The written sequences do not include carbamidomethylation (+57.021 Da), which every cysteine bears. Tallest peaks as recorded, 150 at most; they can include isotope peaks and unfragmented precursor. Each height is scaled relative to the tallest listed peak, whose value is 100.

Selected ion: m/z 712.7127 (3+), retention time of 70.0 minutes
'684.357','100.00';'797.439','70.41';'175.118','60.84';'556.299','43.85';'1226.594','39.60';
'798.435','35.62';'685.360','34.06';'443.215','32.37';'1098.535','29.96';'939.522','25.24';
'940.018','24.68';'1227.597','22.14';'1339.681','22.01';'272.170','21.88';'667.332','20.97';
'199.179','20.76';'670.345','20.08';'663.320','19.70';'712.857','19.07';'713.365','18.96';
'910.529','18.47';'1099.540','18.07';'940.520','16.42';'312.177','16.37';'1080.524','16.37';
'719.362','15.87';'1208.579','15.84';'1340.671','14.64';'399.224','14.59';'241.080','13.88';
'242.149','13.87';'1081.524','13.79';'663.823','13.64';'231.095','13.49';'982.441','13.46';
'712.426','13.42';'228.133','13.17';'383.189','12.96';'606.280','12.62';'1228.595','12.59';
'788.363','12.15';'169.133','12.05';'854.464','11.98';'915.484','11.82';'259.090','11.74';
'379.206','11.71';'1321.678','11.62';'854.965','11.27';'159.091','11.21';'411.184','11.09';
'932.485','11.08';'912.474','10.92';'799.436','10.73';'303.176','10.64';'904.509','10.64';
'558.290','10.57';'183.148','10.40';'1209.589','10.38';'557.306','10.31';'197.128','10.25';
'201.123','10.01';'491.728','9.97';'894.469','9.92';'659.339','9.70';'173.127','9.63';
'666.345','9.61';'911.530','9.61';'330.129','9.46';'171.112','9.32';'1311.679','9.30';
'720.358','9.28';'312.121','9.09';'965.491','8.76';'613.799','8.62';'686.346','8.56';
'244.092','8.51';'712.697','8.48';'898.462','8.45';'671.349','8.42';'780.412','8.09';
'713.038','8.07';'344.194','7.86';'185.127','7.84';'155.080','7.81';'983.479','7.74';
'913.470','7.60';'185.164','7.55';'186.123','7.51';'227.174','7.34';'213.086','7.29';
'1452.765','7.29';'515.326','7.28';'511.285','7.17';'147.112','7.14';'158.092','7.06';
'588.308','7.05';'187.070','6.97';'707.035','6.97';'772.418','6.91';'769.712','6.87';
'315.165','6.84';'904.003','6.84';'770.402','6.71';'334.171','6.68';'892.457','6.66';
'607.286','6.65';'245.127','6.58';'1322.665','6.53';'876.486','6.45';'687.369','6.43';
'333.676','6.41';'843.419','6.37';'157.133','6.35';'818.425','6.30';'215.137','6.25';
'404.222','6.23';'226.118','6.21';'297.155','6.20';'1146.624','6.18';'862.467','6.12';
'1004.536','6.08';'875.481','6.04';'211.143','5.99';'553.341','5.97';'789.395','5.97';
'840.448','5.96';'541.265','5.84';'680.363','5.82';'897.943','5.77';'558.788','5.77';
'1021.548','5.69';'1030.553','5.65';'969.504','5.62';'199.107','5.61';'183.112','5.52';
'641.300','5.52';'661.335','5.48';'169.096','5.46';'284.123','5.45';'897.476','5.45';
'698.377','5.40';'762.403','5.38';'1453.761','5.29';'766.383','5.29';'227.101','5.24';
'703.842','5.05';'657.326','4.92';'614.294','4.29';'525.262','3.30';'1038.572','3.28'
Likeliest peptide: EEAVLRVDADQLIQLMHR - 99%
PTMs: none | Precursor error: +0.3 ppm | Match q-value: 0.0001 | Order not shown by the fragments: L5-R6, A9-D10
Assigned peaks: 175.118 [y1 +R], 312.177 [y2 +H], 443.215 [y3 +M], 556.299 [y4 +L], 684.357 [y5 +Q], 910.529 [y7 +LI], 1038.572 [y8 +Q], 854.464 [y14++], 904.003 [y15++ +V], 939.522 [y16++ +A], 259.090 [b2 +EE], 330.129 [b3 +A], 698.377 [b6 +VLR], 797.439 [b7 +V], 399.224 [b7++], 912.474 [b8 +D], 1098.535 [b10 +AD], 1226.594 [b11 +Q], 613.799 [b11++], 1339.681 [b12 +L], 670.345 [b12++], 1452.765 [b13 +I], 158.092 [y1-NH3], 667.332 [y5-NH3], 334.171 [y5-NH3++], 1021.548 [y8-NH3], 511.285 [y8-NH3++], 241.080 [b2-H2O], 312.121 [b3-H2O], 411.184 [b4-H2O], 680.363 [b6-H2O], 780.412 [b7-NH3], 894.469 [b8-H2O], 965.491 [b9-H2O], 1080.524 [b10-H2O], 541.265 [b10-NH3++], 1208.579 [b11-H2O], 1321.678 [b12-H2O], 1322.665 [b12-NH3], 661.335 [b12-H2O++], 231.095 [a2], 1311.679 [a12], 707.035 [precursor-NH3+++], 171.112 [internal AV], 187.070 [internal DA], 199.179 [internal LI-CO], 227.174 [internal LI], 242.149 [internal QL], 244.092 [internal DQ], 557.306 [y4 M+1], 685.360 [y5 M+1], 854.965 [y14++ M+1], 904.509 [y15++ M+1], 911.530 [y7 M+1], 913.470 [b8 M+1], 940.018 [y16++ M+1], 940.520 [y16++ M+2], 1081.524 [b10-H2O M+1], 1099.540 [b10 M+1], 1209.589 [b11-H2O M+1], 1227.597 [b11 M+1], 1228.595 [b11 M+2], 1453.761 [b13 M+1]

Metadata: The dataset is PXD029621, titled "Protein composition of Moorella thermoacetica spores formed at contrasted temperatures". Sample: Moorella thermoacetica ATCC 39073. The study asks how sporulation temperature affects the structure and protein composition of Moorella thermoacetica spores. Spores were produced at the optimal (55 °C) or low-limit (45 °C) temperature, and total spore protein extracts were compared by label-free shotgun proteomics on three biological replicates per temperature. Sample conditions: strain: ATCC 39073; material: spores; treatment: sporulation at 55 °C; medium: meat liver agar; extract: total spore protein extract. Protein digestion was performed with trypsin. Precursors were fragmented using HCD; instrument: Exactive Plus.